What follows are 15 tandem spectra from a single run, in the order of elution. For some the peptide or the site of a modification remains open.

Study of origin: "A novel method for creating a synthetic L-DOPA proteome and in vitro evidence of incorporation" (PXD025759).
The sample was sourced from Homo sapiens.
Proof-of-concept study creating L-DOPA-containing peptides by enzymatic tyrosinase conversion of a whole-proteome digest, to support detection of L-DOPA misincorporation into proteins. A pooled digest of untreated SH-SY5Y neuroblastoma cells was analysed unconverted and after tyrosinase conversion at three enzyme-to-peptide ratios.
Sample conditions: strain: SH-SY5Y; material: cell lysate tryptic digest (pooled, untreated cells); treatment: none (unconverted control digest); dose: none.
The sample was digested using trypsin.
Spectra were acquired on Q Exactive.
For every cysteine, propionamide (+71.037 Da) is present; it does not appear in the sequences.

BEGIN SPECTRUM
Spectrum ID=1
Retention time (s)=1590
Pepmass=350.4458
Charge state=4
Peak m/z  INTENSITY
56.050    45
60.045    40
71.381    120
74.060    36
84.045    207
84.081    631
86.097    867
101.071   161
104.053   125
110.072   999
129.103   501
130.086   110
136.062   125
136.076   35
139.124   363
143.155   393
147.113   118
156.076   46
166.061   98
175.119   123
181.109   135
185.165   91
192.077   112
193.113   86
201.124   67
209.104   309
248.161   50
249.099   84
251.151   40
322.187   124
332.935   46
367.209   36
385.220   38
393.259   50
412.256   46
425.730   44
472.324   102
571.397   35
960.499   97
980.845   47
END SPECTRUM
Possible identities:
#1 AHLVQHQSIHTK (prob. 99%)
Elemental formula: C61H99N21O17 | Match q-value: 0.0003 | Precursor neutral mass: 1397.754 Da | Stretches of unproven order: A1-H2, V4-Q5, H6-I9
Annotated peaks:
| m/z | ion |
|---|---|
| 147.113 | y1 |
| 74.060 | y1^2 |
| 248.161 | y2 |
| 385.220 | y3 |
| 193.113 | y3^2 |
| 425.730 | y7^2 |
| 209.104 | b2 |
| 322.187 | b3 |
| 129.103 | y1-H2O |
| 130.086 | y1-NH3 |
| 367.209 | y3-H2O |
| 960.499 | y8-H2O |
| 181.109 | a2 |
| 201.124 | internal SI |
| 251.151 | internal HL |
| 60.045 | S immonium |
| 84.045 | Q-NH3 immonium |
| 84.081 | K-NH3 immonium |
| 86.097 | L/I immonium |
| 101.071 | Q immonium |
| 110.072 | H immonium |

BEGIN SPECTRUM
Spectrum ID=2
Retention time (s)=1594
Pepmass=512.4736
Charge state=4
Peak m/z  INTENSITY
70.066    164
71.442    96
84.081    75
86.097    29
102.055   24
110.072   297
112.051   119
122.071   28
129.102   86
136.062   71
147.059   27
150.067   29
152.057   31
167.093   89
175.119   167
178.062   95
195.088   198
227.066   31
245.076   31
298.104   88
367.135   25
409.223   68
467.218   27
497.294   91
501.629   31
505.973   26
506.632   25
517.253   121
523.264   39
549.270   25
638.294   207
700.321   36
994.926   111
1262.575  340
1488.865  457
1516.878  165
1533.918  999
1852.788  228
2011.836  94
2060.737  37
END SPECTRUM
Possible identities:
#1 GHDGGHSHGGDMSNRPVCR (prob. 90%)
Elemental formula: C79H123N33O28S2 | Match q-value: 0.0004 | Precursor neutral mass: 2045.865 Da | Stretches of unproven order: G1-H2, D3-G4, G5-S7, G9-D11, M12-C18
Annotated peaks:
| m/z | ion |
|---|---|
| 175.119 | y1 |
| 517.253 | y8^2 |
| 1262.575 | y11 |
| 700.321 | y12^2 |
| 467.218 | y12^3 |
| 1852.788 | y17 |
| 195.088 | b2 |
| 367.135 | b4 |
| 167.093 | a2 |
| 70.066 | P immonium |
| 110.072 | H immonium |

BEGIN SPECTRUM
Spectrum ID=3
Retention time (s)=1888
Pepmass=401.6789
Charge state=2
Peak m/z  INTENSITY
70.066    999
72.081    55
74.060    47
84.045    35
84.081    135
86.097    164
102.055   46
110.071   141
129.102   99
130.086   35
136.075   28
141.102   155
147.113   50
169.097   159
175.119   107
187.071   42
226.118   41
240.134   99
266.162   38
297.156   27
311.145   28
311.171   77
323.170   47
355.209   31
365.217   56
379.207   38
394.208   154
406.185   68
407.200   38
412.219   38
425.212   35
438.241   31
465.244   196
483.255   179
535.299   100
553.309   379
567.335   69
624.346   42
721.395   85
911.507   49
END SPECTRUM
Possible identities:
#1 (pyro)-QVGEGCR (prob. 90%)
Elemental formula: C31H51N11O12S | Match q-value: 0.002 | Precursor neutral mass: 801.343 Da | Stretches of unproven order: Q1-E4, G5-C6
Annotated peaks:
| m/z | ion |
|---|---|
| 175.119 | y1 |
| 406.185 | y3 |
| 84.045 | a1 |
| 240.134 | a3 |
| 72.081 | V immonium |
| 102.055 | E immonium |

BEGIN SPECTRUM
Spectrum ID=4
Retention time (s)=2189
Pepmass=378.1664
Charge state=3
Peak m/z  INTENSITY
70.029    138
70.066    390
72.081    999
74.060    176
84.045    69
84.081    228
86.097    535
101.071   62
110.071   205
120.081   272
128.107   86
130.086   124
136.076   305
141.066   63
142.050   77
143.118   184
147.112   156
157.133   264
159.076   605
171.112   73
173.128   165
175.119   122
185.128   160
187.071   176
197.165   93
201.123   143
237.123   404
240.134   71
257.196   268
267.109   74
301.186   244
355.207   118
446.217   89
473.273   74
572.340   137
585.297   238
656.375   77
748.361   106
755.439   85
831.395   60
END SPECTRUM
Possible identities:
#1 HEASDFPCR (prob. 90%)
Elemental formula: C47H69N15O16S | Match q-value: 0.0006 | Precursor neutral mass: 1131.477 Da | Stretches of unproven order: H1-E2, A3-F6, P7-C8
Annotated peaks:
| m/z | ion |
|---|---|
| 175.119 | y1 |
| 446.217 | y3 |
| 267.109 | b2 |
| 70.066 | P immonium |
| 84.045 | E-H2O immonium |
| 110.071 | H immonium |
| 120.081 | F immonium |

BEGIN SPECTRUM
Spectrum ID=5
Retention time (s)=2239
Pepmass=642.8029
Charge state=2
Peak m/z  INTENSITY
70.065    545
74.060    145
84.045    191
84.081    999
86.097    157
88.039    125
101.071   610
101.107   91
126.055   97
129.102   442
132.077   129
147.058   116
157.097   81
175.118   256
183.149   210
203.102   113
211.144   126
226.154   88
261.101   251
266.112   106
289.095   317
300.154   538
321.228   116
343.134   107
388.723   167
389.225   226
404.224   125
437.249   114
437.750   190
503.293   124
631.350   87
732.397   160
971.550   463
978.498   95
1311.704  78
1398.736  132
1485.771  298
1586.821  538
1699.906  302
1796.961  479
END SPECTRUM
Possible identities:
#1 NCTYTQVQTR (prob. 90%)
Elemental formula: C52H85N17O19S | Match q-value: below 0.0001 | Precursor neutral mass: 1283.591 Da | Stretches of unproven order: N1-C2, T3-Y4, Q8-T9
Annotated peaks:
| m/z | ion |
|---|---|
| 175.118 | y1 |
| 404.224 | y3 |
| 503.293 | y4 |
| 631.350 | y5 |
| 732.397 | y6 |
| 289.095 | b2 |
| 978.498 | y8-H2O |
| 261.101 | a2 |
| 74.060 | T immonium |
| 84.045 | Q-NH3 immonium |
| 101.071 | Q immonium |
Probable second peptide in the scan: KPLTSSSAAPQRPISTQR, 3+, precursor 642.36. Ions: b2 226.154, y12 1311.704, y13 1398.736, y14 1485.771, y15 1586.821, y16 1699.906, y17 1796.961

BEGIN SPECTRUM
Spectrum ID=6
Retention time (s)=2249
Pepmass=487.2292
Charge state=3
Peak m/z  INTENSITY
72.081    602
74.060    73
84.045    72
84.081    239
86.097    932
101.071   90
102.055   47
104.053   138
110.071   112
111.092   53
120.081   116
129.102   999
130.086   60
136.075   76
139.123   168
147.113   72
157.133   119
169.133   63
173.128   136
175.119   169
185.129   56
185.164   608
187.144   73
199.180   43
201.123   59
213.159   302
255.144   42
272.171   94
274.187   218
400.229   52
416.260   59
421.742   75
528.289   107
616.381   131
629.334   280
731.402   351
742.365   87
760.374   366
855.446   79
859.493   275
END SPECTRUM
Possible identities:
#1 TVDGHSHYLTCR (prob. 60%)
Precursor neutral mass: 1458.666 Da
Annotated peaks:
| m/z | ion |
|---|---|
| 175.119 | y1 |
| 201.123 | b2 |
| 74.060 | a1 |
| 173.128 | a2 |
| 72.081 | V immonium |
| 86.097 | L/I immonium |
| 110.071 | H immonium |
| 136.075 | Y immonium |

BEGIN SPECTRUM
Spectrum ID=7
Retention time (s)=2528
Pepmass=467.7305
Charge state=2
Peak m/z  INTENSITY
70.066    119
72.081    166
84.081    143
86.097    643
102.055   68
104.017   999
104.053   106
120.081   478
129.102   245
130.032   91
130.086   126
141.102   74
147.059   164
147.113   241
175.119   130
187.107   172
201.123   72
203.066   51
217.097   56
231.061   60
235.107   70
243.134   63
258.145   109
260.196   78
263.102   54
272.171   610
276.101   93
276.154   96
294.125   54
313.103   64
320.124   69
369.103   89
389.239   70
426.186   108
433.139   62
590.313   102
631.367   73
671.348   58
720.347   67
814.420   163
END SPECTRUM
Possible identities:
#1 CEELLEK (prob. 98%)
Elemental formula: C39H67N9O15S | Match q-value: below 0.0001 | Precursor neutral mass: 933.446 Da | Stretches of unproven order: C1-E2
Annotated peaks:
| m/z | ion |
|---|---|
| 147.113 | y1 |
| 276.154 | y2 |
| 389.239 | y3 |
| 631.367 | y5 |
| 433.139 | b3 |
| 129.102 | y1-H2O |
| 130.086 | y1-NH3 |
| 258.145 | y2-H2O |
| 147.059 | a1 |
| 276.101 | a2 |
| 84.081 | K-NH3 immonium |
| 86.097 | L/I immonium |
| 102.055 | E immonium |

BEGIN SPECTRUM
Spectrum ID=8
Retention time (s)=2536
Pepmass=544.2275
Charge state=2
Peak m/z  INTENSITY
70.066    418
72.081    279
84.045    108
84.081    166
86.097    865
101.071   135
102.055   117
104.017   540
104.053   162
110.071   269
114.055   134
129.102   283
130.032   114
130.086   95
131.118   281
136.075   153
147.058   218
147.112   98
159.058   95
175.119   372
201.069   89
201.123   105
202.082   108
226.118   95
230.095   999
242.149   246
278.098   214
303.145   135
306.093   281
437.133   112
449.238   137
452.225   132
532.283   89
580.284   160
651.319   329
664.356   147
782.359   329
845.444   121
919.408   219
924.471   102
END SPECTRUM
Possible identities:
#1 CMMAQYNR (prob. 99%)
Elemental formula: C43H70N14O13S3 | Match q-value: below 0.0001 | Precursor neutral mass: 1086.440 Da | Stretches of unproven order: C1-M2, Y6-N7
Annotated peaks:
| m/z | ion |
|---|---|
| 175.119 | y1 |
| 452.225 | y3 |
| 580.284 | y4 |
| 651.319 | y5 |
| 782.359 | y6 |
| 306.093 | b2 |
| 437.133 | b3 |
| 147.058 | a1 |
| 278.098 | a2 |
| 84.045 | Q-NH3 immonium |
| 101.071 | Q immonium |
| 104.053 | M immonium |
| 136.075 | Y immonium |

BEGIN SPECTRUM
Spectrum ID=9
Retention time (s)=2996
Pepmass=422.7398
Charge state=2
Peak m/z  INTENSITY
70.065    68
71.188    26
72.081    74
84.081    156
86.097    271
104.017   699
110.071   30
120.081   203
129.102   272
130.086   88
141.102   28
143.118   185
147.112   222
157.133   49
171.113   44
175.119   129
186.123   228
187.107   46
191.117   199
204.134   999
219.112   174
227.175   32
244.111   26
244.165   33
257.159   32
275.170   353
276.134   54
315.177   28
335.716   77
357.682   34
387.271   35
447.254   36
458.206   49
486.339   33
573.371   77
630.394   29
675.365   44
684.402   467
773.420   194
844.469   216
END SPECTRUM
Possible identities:
#1 AWAEIVR (prob. 50%)
Precursor neutral mass: 843.465 Da
Annotated peaks:
| m/z | ion |
|---|---|
| 175.119 | y1 |
| 387.271 | y3 |
| 773.420 | y6 |
| 458.206 | b4 |
| 257.159 | y2-NH3 |
| 844.469 | precursor |
| 72.081 | V immonium |
| 86.097 | L/I immonium |

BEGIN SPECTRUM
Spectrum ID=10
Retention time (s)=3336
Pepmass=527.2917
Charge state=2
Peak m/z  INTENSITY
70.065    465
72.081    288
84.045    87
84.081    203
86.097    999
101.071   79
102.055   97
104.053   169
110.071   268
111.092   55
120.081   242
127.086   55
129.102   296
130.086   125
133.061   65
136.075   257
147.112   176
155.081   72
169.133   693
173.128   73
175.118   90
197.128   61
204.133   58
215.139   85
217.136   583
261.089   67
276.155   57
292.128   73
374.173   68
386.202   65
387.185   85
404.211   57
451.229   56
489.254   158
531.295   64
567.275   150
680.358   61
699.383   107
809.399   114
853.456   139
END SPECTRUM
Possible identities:
#1 SLPGPAPCLK (prob. 90%)
Elemental formula: C47H80N12O13S | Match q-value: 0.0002 | Precursor neutral mass: 1052.569 Da | Stretches of unproven order: S1-L2, P3-G4, P5-A6, P7-L9
Annotated peaks:
| m/z | ion |
|---|---|
| 147.112 | y1 |
| 531.295 | y4 |
| 699.383 | y6 |
| 853.456 | y8 |
| 129.102 | y1-H2O |
| 130.086 | y1-NH3 |
| 173.128 | a2 |
| 70.065 | P immonium |
| 84.081 | K-NH3 immonium |
| 86.097 | L/I immonium |
Probable second peptide in the scan: LMEIYQEK, 2+, precursor 527.27. Ions: y2 276.155, b3 374.173, y3 404.211, y4 567.275, y5 680.358, y6 809.399

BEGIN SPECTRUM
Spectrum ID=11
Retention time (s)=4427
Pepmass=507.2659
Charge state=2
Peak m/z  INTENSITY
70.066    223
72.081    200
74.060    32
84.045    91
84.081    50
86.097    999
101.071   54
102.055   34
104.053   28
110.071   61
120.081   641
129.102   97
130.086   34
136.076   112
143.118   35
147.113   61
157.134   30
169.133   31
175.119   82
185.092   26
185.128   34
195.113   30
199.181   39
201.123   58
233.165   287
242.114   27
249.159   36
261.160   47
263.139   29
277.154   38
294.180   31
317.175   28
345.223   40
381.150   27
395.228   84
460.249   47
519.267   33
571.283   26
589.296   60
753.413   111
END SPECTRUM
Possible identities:
#1 LAFYLCGR (prob. 85%)
Elemental formula: C47H72N12O11S | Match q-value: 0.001 | Precursor neutral mass: 1012.517 Da | Stretches of unproven order: L1-A2, F3-Y4, L5-G7
Annotated peaks:
| m/z | ion |
|---|---|
| 175.119 | y1 |
| 519.267 | y4 |
| 185.128 | b2 |
| 157.134 | a2 |
| 249.159 | internal YL-CO |
| 277.154 | internal YL |
| 86.097 | L/I immonium |
| 120.081 | F immonium |
| 136.076 | Y immonium |
Probable second peptide in the scan: DHQYQFLEDAVR, 3+, precursor 507.58. Ions: y3 345.223, b3 381.150, y4 460.249, y5 589.296

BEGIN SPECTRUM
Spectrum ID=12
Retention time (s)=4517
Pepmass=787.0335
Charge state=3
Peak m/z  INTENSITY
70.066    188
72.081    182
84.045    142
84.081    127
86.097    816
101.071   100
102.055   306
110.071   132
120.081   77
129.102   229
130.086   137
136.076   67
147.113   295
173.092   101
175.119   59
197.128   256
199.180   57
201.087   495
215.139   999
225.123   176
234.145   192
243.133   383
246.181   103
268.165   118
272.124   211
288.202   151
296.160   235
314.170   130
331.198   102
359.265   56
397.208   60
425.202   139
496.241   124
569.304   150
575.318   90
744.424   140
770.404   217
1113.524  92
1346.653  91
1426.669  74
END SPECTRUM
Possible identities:
#1 ELAEAMAAQHTAESECEQLVK (prob. 90%)
Elemental formula: C97H159N27O37S2 | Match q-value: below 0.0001 | Precursor neutral mass: 2358.079 Da | Stretches of unproven order: E1-L2, E4-Q18
Annotated peaks:
| m/z | ion |
|---|---|
| 147.113 | y1 |
| 246.181 | y2 |
| 359.265 | y3 |
| 243.133 | b2 |
| 314.170 | b3 |
| 129.102 | y1-H2O |
| 130.086 | y1-NH3 |
| 1426.669 | y12-H2O |
| 225.123 | b2-H2O |
| 296.160 | b3-H2O |
| 425.202 | b4-H2O |
| 496.241 | b5-H2O |
| 102.055 | a1 |
| 215.139 | a2 |
| 173.092 | internal TA |
| 201.087 | internal AE |
| 272.124 | internal AEA |
| 72.081 | V immonium |
| 84.045 | E-H2O immonium |
| 84.081 | K-NH3 immonium |
| 86.097 | L/I immonium |
| 101.071 | Q immonium |
| 110.071 | H immonium |

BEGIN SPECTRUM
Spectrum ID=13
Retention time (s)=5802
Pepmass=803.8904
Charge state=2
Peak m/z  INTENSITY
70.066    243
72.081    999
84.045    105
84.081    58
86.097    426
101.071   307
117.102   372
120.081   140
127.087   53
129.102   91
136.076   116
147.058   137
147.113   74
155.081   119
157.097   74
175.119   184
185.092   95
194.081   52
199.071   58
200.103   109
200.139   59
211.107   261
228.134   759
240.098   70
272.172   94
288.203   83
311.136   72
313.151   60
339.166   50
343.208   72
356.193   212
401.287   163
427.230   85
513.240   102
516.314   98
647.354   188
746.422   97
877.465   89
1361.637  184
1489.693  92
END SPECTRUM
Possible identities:
#1 VQQACEMVMDILR (prob. 99%)
Elemental formula: C66H115N19O21S3 | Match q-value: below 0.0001 | Precursor neutral mass: 1605.766 Da | Stretches of unproven order: V1-Q2, C5-E6
Annotated peaks:
| m/z | ion |
|---|---|
| 175.119 | y1 |
| 288.203 | y2 |
| 401.287 | y3 |
| 516.314 | y4 |
| 647.354 | y5 |
| 746.422 | y6 |
| 877.465 | y7 |
| 228.134 | b2 |
| 356.193 | b3 |
| 427.230 | b4 |
| 1361.637 | y11-H2O |
| 1489.693 | y12-H2O |
| 211.107 | b2-NH3 |
| 339.166 | b3-NH3 |
| 200.139 | a2 |
| 200.103 | internal QA |
| 72.081 | V immonium |
| 84.045 | E-H2O immonium |
| 86.097 | L/I immonium |
| 101.071 | Q immonium |

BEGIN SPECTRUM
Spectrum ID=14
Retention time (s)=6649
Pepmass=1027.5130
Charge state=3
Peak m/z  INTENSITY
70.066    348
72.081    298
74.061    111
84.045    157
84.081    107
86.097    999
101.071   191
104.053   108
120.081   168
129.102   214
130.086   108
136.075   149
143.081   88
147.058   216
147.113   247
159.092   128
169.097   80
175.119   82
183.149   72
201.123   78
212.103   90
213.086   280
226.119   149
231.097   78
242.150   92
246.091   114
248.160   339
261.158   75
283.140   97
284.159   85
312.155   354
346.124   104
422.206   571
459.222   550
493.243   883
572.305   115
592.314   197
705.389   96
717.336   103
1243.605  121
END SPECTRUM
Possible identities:
#1 TEDSGLQTQVIAAATQCALSTSQLVACTK (prob. 90%)
Elemental formula: C127H218N36O48S2 | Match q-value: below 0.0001 | Precursor neutral mass: 3079.517 Da | Stretches of unproven order: T1-E2, S4-A12, A13-Q23
Annotated peaks:
| m/z | ion |
|---|---|
| 147.113 | y1 |
| 74.061 | y1^2 |
| 248.160 | y2 |
| 422.206 | y3 |
| 493.243 | y4 |
| 592.314 | y5 |
| 705.389 | y6 |
| 231.097 | b2 |
| 346.124 | b3 |
| 1243.605 | b12 |
| 129.102 | y1-H2O |
| 130.086 | y1-NH3 |
| 213.086 | b2-H2O |
| 143.081 | internal AA |
| 201.123 | internal LS |
| 242.150 | internal LQ |
| 246.091 | internal CA |
| 72.081 | V immonium |
| 84.045 | E-H2O immonium |
| 84.081 | K-NH3 immonium |
| 86.097 | L/I immonium |
| 101.071 | Q immonium |

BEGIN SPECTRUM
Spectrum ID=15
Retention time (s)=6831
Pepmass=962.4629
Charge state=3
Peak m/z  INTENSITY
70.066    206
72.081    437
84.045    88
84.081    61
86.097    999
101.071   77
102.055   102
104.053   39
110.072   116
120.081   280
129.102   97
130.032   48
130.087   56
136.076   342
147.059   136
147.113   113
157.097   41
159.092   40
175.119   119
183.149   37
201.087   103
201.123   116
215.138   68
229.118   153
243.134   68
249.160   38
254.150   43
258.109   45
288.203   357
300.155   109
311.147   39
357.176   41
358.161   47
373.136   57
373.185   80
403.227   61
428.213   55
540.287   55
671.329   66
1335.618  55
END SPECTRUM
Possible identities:
#1 VEESGEHVILGTGELYLDCVMHDLR (prob. 90%)
Elemental formula: C124H197N33O42S2 | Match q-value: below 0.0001 | Precursor neutral mass: 2884.367 Da | Stretches of unproven order: V1-E2, S4-L15, Y16-V20
Annotated peaks:
| m/z | ion |
|---|---|
| 175.119 | y1 |
| 288.203 | y2 |
| 403.227 | y3 |
| 540.287 | y4 |
| 671.329 | y5 |
| 1335.618 | y10 |
| 229.118 | b2 |
| 358.161 | b3 |
| 201.123 | a2 |
| 215.138 | internal EL-CO |
| 243.134 | internal EL |
| 300.155 | internal GEL |
| 72.081 | V immonium |
| 84.045 | E-H2O immonium |
| 86.097 | L/I immonium |
| 102.055 | E immonium |
| 104.053 | M immonium |
| 110.072 | H immonium |
| 136.076 | Y immonium |